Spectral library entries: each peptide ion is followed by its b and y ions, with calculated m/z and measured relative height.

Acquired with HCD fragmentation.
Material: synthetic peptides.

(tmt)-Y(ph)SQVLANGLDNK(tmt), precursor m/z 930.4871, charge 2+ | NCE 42
#1 376.28;64 [y1]
#2 473.20;50 [b1]
#3 490.32;98 [y2]
#4 560.23;32 [b2]
#5 605.35;21 [y3]
#6 688.29;100 [b3]
#7 718.43;6 [y4]
#8 775.45;28 [y5]
#9 787.36;71 [b4]
#10 889.49;19 [y6]
#11 900.44;35 [b5]
#12 960.53;22 [y7]
#13 971.48;15 [b6]
#14 1073.62;16 [y8]
#15 1085.52;8 [b7]
#16 1142.54;8 [b8]
#17 1387.77;7 [y11]

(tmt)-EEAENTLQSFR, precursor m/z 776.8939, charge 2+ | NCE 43
#1 175.12;100 [y1]
#2 322.19;24 [y2]
#3 359.21;79 [b1]
#4 409.22;26 [y3]
#5 488.26;84 [b2]
#6 537.28;16 [y4]
#7 559.29;71 [b3]
#8 650.36;21 [y5]
#9 688.34;99 [b4]
#10 751.41;13 [y6]
#11 802.38;91 [b5]
#12 865.45;29 [y7]
#13 903.43;62 [b6]
#14 994.50;8 [y8]
#15 1016.51;18 [b7]
#16 1065.53;32 [y9]
#17 1144.57;4 [b8]
#18 1194.57;21 [y10]

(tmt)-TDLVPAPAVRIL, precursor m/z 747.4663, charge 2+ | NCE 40
#1 245.19;2 [y2]
#2 331.22;10 [b1]
#3 401.29;4 [y3]
#4 446.24;100 [b2]
#5 500.36;3 [y4]
#6 559.33;58 [b3]
#7 625.38;12 [b10(2+)]
#8 658.40;60 [b4]
#9 668.45;12 [y6]
#10 681.92;2 [b11(2+)]
#11 739.48;3 [y7]
#12 755.45;4 [b5]
#13 826.49;23 [b6]
#14 836.54;53 [y8]
#15 935.60;12 [y9]
#16 994.58;4 [b8]
#17 1048.69;20 [y10]
#18 1093.65;1 [b9]
#19 1163.71;5 [y11]

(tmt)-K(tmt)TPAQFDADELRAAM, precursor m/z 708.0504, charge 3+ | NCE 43
#1 150.06;28 [y1]
#2 221.10;10 [y2]
#3 294.22;49 [b1(2+)]
#4 344.74;71 [b2(2+)]
#5 393.27;8 [b3(2+)]
#6 428.79;75 [b4(2+)]
#7 448.23;19 [y4]
#8 492.82;83 [b5(2+)]
#9 561.32;84 [y5]
#10 566.35;16 [b6(2+)]
#11 587.43;48 [b1]
#12 623.86;81 [b7(2+)]
#13 659.38;19 [b8(2+)]
#14 688.48;23 [b2]
#15 690.36;100 [y6]
#16 716.90;87 [b9(2+)]
#17 781.42;33 [b10(2+)]
#18 805.39;17 [y7]
#19 856.57;15 [b4]
#20 876.42;88 [y8]
#21 991.45;22 [y9]
#22 1138.52;18 [y10]
#23 1266.58;5 [y11]
#24 1434.67;16 [y13]

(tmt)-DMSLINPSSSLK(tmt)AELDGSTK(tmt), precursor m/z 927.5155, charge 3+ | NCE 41
#1 345.20;66 [b1]
#2 376.28;42 [y1]
#3 476.24;36 [b2]
#4 477.32;16 [y2]
#5 563.27;97 [b3]
#6 564.36;8 [y3]
#7 621.38;76 [y4]
#8 676.35;100 [b4]
#9 703.92;6 [y9(2+)]
#10 736.40;17 [y5]
#11 789.44;50 [b5]
#12 803.97;3 [y11(2+)]
#13 847.49;3 [y12(2+)]
#14 849.49;14 [y6]
#15 866.49;6 [b12(2+)]
#16 903.48;41 [b6]
#17 939.53;16 [y14(2+)]
#18 966.53;6 [b14(2+)]
#19 978.53;11 [y7]
#20 996.55;4 [y15(2+)]
#21 1049.57;17 [y8]
#22 1080.58;4 [b16(2+)]

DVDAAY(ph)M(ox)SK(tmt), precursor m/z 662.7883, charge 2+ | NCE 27
#1 215.10;36 [b2]
#2 330.13;76 [b3]
#3 376.28;39 [y1]
#4 401.17;58 [b4]
#5 427.19;16 [y4(2+)]
#6 462.71;66 [y5(2+)]
#7 463.31;71 [y2]
#8 472.20;37 [b5]
#9 498.23;86 [y6(2+)]
#10 555.74;78 [y7(2+)]
#11 605.27;5 [y8(2+)]
#12 610.34;70 [y3]
#13 715.23;17 [b6]
#14 853.37;100 [y4]
#15 862.27;7 [b7]
#16 924.41;71 [y5]
#17 995.45;13 [y6]
#18 1110.47;12 [y7]

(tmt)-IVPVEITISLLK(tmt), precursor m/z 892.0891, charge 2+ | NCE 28
#1 343.25;38 [b1]
#2 376.28;18 [y1]
#3 442.32;98 [b2]
#4 489.36;9 [y2]
#5 539.38;1 [b3]
#6 602.44;5 [y3]
#7 638.44;6 [b4]
#8 671.43;2 [y10(2+)]
#9 689.48;14 [y4]
#10 720.97;5 [y11(2+)]
#11 767.49;9 [b5]
#12 802.56;5 [y5]
#13 880.57;7 [b6]
#14 903.61;11 [y6]
#15 981.62;5 [b7]
#16 1016.69;10 [y7]
#17 1094.70;5 [b8]
#18 1145.73;7 [y8]
#19 1181.73;4 [b9]
#20 1244.80;3 [y9]
#21 1294.82;3 [b10]
#22 1341.86;100 [y10]
#23 1407.90;5 [b11]
#24 1440.92;21 [y11]

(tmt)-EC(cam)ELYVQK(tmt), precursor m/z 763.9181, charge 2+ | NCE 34
#1 359.21;52 [b1]
#2 376.28;60 [y1]
#3 504.33;71 [y2]
#4 519.24;21 [b2]
#5 603.40;60 [y3]
#6 648.29;67 [b3]
#7 761.37;80 [b4]
#8 766.47;60 [y4]
#9 879.55;40 [y5]
#10 924.43;100 [b5]
#11 1008.59;20 [y6]
#12 1023.50;76 [b6]
#13 1151.56;42 [b7]
#14 1168.62;42 [y7]

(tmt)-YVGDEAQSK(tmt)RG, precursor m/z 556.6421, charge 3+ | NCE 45
#1 232.14;10 [y2]
#2 393.23;61 [b1]
#3 402.75;3 [y5(2+)]
#4 438.27;24 [y6(2+)]
#5 492.30;26 [b2]
#6 502.79;42 [y7(2+)]
#7 549.32;21 [b3]
#8 560.30;3 [y8(2+)]
#9 588.81;9 [y9(2+)]
#10 638.35;15 [y10(2+)]
#11 664.35;100 [b4]
#12 676.43;6 [y4]
#13 793.39;39 [b5]
#14 804.49;5 [y5]
#15 864.43;13 [b6]
#16 875.53;7 [y6]
#17 992.49;3 [b7]
#18 1004.57;7 [y7]
#19 1176.62;12 [y9]
#20 1275.69;7 [y10]

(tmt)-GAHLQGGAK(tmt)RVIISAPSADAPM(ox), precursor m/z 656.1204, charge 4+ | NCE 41
#1 166.05;30 [y1]
#2 248.15;2 [b3(2+)]
#3 263.11;100 [y2]
#4 287.19;2 [b1]
#5 334.14;3 [y3]
#6 358.23;5 [b2]
#7 368.72;2 [b5(2+)]
#8 478.96;2 [b10(3+)]
#9 495.29;7 [b3]
#10 511.98;1 [b11(3+)]
#11 549.68;4 [b12(3+)]
#12 587.37;3 [b13(3+)]
#13 608.37;3 [b4]
#14 616.38;9 [b14(3+)]
#15 640.06;10 [b15(3+)]
#16 672.41;2 [b16(3+)]
#17 701.42;6 [b17(3+)]
#18 725.10;2 [b18(3+)]
#19 736.43;2 [b5]
#20 763.45;21 [b19(3+)]
#21 767.47;2 [b11(2+)]
#22 824.01;2 [b12(2+)]
#23 880.56;2 [b13(2+)]
#24 924.07;3 [b14(2+)]
#25 959.59;2 [b15(2+)]

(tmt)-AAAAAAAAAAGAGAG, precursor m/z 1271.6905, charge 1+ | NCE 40
#1 301.21;44 [b1]
#2 372.24;69 [b2]
#3 443.28;91 [b3]
#4 514.32;100 [b4]
#5 585.36;91 [b5]
#6 656.39;68 [b6]
#7 727.43;42 [b7]
#8 798.47;19 [b8]
#9 869.50;6 [b9]
#10 940.54;1 [b10]
#11 997.56;1 [b11]

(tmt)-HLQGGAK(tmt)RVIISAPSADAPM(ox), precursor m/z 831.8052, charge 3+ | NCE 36
#1 166.05;18 [y1]
#2 263.11;100 [y2]
#3 334.14;6 [y3]
#4 367.23;10 [b1]
#5 480.31;5 [b2]
#6 608.37;4 [b3]
#7 653.91;3 [b8(2+)]
#8 665.39;1 [b4]
#9 703.44;3 [b9(2+)]
#10 759.99;6 [b10(2+)]
#11 816.53;6 [b11(2+)]
#12 860.04;9 [b12(2+)]
#13 895.56;10 [b13(2+)]
#14 987.60;4 [b15(2+)]
#15 1023.12;3 [b16(2+)]
#16 1080.64;59 [b17(2+)]
#17 1116.15;8 [b18(2+)]

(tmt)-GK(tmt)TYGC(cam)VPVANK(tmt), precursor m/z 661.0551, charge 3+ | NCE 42
#1 287.19;3 [b1]
#2 322.73;3 [b2(2+)]
#3 373.25;9 [b3(2+)]
#4 376.28;30 [y1]
#5 379.24;5 [y5(2+)]
#6 454.78;11 [b4(2+)]
#7 483.29;25 [b5(2+)]
#8 490.32;38 [y2]
#9 561.36;75 [y3]
#10 563.31;100 [b6(2+)]
#11 612.84;26 [b7(2+)]
#12 644.45;6 [b2]
#13 660.42;23 [y4]
#14 710.90;4 [b9(2+)]
#15 745.50;4 [b3]
#16 757.48;65 [y5]
#17 856.55;2 [y6]
#18 908.56;3 [b4]
#19 965.58;6 [b5]
#20 1073.60;2 [y8]
#21 1125.61;13 [b6]
#22 1224.68;4 [b7]
#23 1337.71;1 [y10]

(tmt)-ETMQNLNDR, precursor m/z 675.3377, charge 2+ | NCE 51
#1 175.12;100 [y1]
#2 290.15;9 [y2]
#3 359.21;58 [b1]
#4 404.19;5 [y3]
#5 460.26;76 [b2]
#6 517.27;6 [y4]
#7 591.30;41 [b3]
#8 631.32;3 [y5]
#9 719.36;26 [b4]
#10 759.37;2 [y6]
#11 833.40;10 [b5]
#12 890.41;2 [y7]
#13 991.46;2 [y8]